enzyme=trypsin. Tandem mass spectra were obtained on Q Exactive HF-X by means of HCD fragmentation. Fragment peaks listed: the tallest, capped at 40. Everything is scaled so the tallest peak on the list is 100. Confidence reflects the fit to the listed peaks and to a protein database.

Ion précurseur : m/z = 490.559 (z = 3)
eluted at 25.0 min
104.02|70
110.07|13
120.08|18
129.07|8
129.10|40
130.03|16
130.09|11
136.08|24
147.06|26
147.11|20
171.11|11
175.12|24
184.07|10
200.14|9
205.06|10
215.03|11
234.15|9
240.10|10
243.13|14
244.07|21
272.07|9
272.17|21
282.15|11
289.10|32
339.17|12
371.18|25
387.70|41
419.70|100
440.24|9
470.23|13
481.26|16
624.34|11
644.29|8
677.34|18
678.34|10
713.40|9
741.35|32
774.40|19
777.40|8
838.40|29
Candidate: C(pam)NIETPPGM(ox)HGAR (leaning, 70%)
Annotation: 110.07 immonium H, 147.06 a1, 175.12 y1, 272.07 b2-NH3, 289.10 b2, 371.18 y7++, 387.70 y8-CH4SO++, 419.70 y8++, 440.24 y4, 470.23 y9++, 644.29 y6, 677.34 y7-CH4SO, 741.35 y7, 774.40 y8-CH4SO, 838.40 y8